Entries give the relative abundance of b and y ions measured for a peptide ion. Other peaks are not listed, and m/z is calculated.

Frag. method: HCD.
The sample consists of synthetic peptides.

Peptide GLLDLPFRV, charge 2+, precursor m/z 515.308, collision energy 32
- 118.086 <1> = y1+
- 171.113 <22> = b2+
- 259.658 <4> = y4++
- 274.187 <2> = y2+
- 284.197 <7> = b3+
- 316.200 <3> = y5++
- 399.224 <15> = b4+
- 421.256 <3> = y3+
- 430.255 <1> = y7++
- 456.769 <1> = b8++
- 512.308 <2> = b5+
- 518.309 <100> = y4+
- 631.393 <53> = y5+
- 746.420 <68> = y6+
- 859.504 <36> = y7+
- 912.530 <1> = b8+

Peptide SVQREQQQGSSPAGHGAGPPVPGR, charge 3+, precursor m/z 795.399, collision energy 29
- 175.119 <10> = y1+
- 187.108 <5> = b2+
- 329.193 <64> = y3+
- 428.717 <5> = b7++
- 472.757 <48> = y10++
- 492.746 <7> = b8++
- 501.267 <10> = y11++
- 521.257 <8> = b9++
- 525.314 <6> = y5+
- 585.312 <65> = y13++
- 600.310 <6> = b5+
- 622.367 <48> = y6+
- 628.828 <21> = y14++
- 672.344 <7> = y15++
- 679.389 <51> = y7+
- 700.855 <9> = y16++
- 728.369 <14> = b6+
- 750.426 <25> = y8+
- 789.374 <89> = b15++
- 807.447 <100> = y9+
- 817.885 <32> = b16++
- 853.404 <31> = b17++
- 856.427 <18> = b7+
- 881.914 <44> = b18++
- 930.441 <5> = b19++
- 944.506 <18> = y10+
- 957.464 <5> = y20++
- 984.486 <14> = b8+
- 1001.528 <26> = y11+
- 1028.501 <34> = b21++
- 1041.507 <8> = b9+
- 1072.565 <18> = y12+
- 1105.538 <5> = b23++
- 1128.539 <10> = b10+
- 1169.617 <30> = y13+
- 1215.571 <45> = b11+
- 1256.649 <5> = y14+
- 1383.661 <12> = b13+
- 1400.703 <5> = y16+
- 1440.683 <24> = b14+

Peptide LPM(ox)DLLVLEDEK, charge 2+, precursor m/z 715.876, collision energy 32
- 147.113 <11> = y1+
- 211.144 <8> = b2+
- 276.155 <24> = y2+
- 391.182 <16> = y3+
- 473.206 <22> = b4+
- 520.225 <14> = y4+
- 586.291 <17> = b5+
- 610.808 <2> = y10++
- 633.309 <30> = y5+
- 659.334 <100> = y11++
- 699.375 <6> = b6+
- 732.377 <25> = y6+
- 798.443 <6> = b7+
- 845.461 <22> = y7+
- 911.527 <1> = b8+
- 958.546 <8> = y8+
- 1040.570 <1> = b9+
- 1073.573 <19> = y9+
- 1155.597 <1> = b10+
- 1220.608 <10> = y10+
- 1284.639 <1> = b11+
- 1317.661 <2> = y11+

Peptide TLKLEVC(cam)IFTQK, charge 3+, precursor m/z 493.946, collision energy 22
- 147.113 <9> = y1+
- 215.139 <21> = b2+
- 262.147 <13> = y4++
- 275.171 <3> = y2+
- 293.184 <2> = b5++
- 318.689 <15> = y5++
- 342.718 <12> = b6++
- 343.234 <2> = b3+
- 376.219 <27> = y3+
- 398.705 <28> = y6++
- 422.733 <44> = b7++
- 448.239 <9> = y7++
- 479.276 <11> = b8++
- 523.287 <100> = y4+
- 585.361 <34> = b5+
- 633.350 <86> = y10++
- 636.372 <82> = y5+
- 684.429 <40> = b6+
- 689.892 <15> = y11++
- 796.402 <40> = y6+
- 844.460 <40> = b7+
- 957.544 <10> = b8+

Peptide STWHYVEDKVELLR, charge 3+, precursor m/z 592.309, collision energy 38
- 175.119 <62> = y1+
- 189.087 <9> = b2+
- 288.203 <61> = y2+
- 379.250 <4> = y6++
- 401.287 <35> = y3+
- 436.764 <3> = y7++
- 512.225 <22> = b4+
- 530.330 <100> = y4+
- 550.819 <3> = y9++
- 629.398 <78> = y5+
- 632.351 <9> = y10++
- 675.289 <20> = b5+
- 700.880 <16> = y11++
- 757.493 <18> = y6+
- 774.357 <10> = b6+
- 793.920 <3> = y12++
- 872.520 <16> = y7+
- 903.400 <5> = b7+
- 1001.563 <19> = y8+
- 1018.427 <5> = b8+
- 1100.631 <21> = y9+
- 1263.694 <17> = y10+

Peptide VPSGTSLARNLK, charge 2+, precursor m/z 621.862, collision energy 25
- 147.113 <6> = y1+
- 197.128 <6> = b2+
- 260.197 <2> = y2+
- 284.160 <2> = b3+
- 341.182 <2> = b4+
- 374.240 <1> = y3+
- 442.230 <3> = b5+
- 480.285 <3> = y9++
- 492.267 <1> = b10++
- 523.801 <9> = y10++
- 529.262 <1> = b6+
- 530.341 <2> = y4+
- 548.809 <9> = b11++
- 572.328 <100> = y11++
- 601.378 <4> = y5+
- 642.346 <2> = b7+
- 714.462 <3> = y6+
- 801.494 <6> = y7+
- 869.484 <1> = b9+
- 902.542 <2> = y8+
- 959.563 <5> = y9+
- 983.527 <1> = b10+
- 1046.595 <19> = y10+
- 1096.611 <4> = b11+
- 1143.648 <3> = y11+

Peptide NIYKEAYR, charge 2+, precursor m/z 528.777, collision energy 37
- 175.119 <18> = y1+
- 228.134 <22> = b2+
- 333.682 <8> = y5++
- 338.182 <4> = y2+
- 391.198 <4> = b3+
- 409.219 <22> = y3+
- 415.214 <11> = y6++
- 471.756 <3> = y7++
- 538.262 <49> = y4+
- 648.335 <2> = b5+
- 666.357 <50> = y5+
- 829.420 <100> = y6+
- 942.504 <2> = y7+

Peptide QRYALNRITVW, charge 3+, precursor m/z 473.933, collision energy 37
- 205.097 <100> = y1+
- 285.167 <16> = b2+
- 448.230 <6> = b3+
- 451.751 <67> = b7++
- 508.293 <11> = b8++
- 519.267 <15> = b4+
- 558.817 <62> = b9++
- 608.352 <9> = b10++
- 632.352 <13> = b5+
- 746.394 <11> = b6+
- 788.441 <8> = y6+
- 1116.627 <6> = b9+

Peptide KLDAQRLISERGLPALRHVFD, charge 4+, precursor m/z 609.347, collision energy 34
- 134.045 <8> = y1+
- 242.186 <3> = b2+
- 281.113 <12> = y2+
- 356.709 <1> = b6++
- 357.213 <3> = b3+
- 437.589 <1> = b11+++
- 477.761 <4> = y8++
- 517.241 <2> = y4+
- 550.321 <1> = b15+++
- 588.016 <1> = b16+++
- 627.027 <1> = y16+++
- 640.050 <3> = b17+++
- 640.865 <3> = y11++
- 669.713 <3> = y17+++
- 673.342 <1> = y5+
- 685.736 <4> = b18+++
- 693.392 <34> = y18+++
- 705.386 <1> = y12++
- 718.759 <8> = b19+++
- 731.734 <75> = y19+++
- 748.902 <3> = y13++
- 767.782 <2> = b20+++
- 769.429 <100> = y20+++
- 786.426 <2> = y6+
- 805.444 <2> = y14++
- 857.463 <1> = y7+
- 861.986 <3> = y15++
- 954.516 <4> = y8+
- 1124.621 <1> = y10+

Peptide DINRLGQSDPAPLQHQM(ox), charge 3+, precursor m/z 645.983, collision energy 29
- 166.053 <14> = y1+
- 229.118 <10> = b2+
- 294.112 <42> = y2+
- 385.187 <69> = y6++
- 399.217 <8> = b7++
- 420.705 <3> = y7++
- 431.171 <12> = y3+
- 442.733 <6> = b8++
- 469.232 <34> = y8++
- 500.246 <14> = b9++
- 548.773 <15> = b10++
- 559.229 <9> = y4+
- 584.291 <6> = b11++
- 612.346 <14> = b5+
- 669.368 <9> = b6+
- 672.313 <7> = y5+
- 769.366 <100> = y6+
- 797.426 <7> = b7+
- 840.403 <9> = y7+
- 854.415 <7> = y15++
- 884.458 <13> = b8+
- 937.456 <26> = y8+
- 999.485 <60> = b9+
- 1167.575 <16> = b11+

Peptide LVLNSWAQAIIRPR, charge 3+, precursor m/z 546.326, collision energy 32
- 175.119 <2> = y1+
- 213.160 <19> = b2+
- 272.172 <3> = y2+
- 326.244 <1> = b3+
- 363.243 <1> = y6++
- 427.272 <1> = y7++
- 462.791 <10> = y8++
- 541.357 <1> = y4+
- 555.830 <13> = y9++
- 599.346 <25> = y10++
- 656.368 <44> = y11++
- 712.910 <100> = y12++
- 713.398 <76> = b6+
- 725.478 <1> = y6+
- 762.444 <14> = y13++
- 853.537 <1> = y7+
- 924.574 <2> = y8+

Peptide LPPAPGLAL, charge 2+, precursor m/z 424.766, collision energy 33
- 132.102 <100> = y1+
- 203.139 <44> = y2+
- 211.144 <16> = b2+
- 308.197 <7> = b3+
- 379.234 <20> = b4+
- 470.297 <10> = y5+
- 533.308 <76> = b6+
- 646.392 <60> = b7+
- 717.429 <17> = b8+

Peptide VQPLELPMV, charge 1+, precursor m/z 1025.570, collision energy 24
- 228.134 <3> = b2+
- 249.127 <1> = y2+
- 325.187 <1> = b3+
- 346.180 <8> = y3+
- 438.271 <3> = b4+
- 459.264 <11> = y4+
- 567.314 <14> = b5+
- 588.306 <2> = y5+
- 680.398 <100> = b6+
- 777.451 <3> = b7+
- 798.443 <41> = y7+
- 926.502 <1> = y8+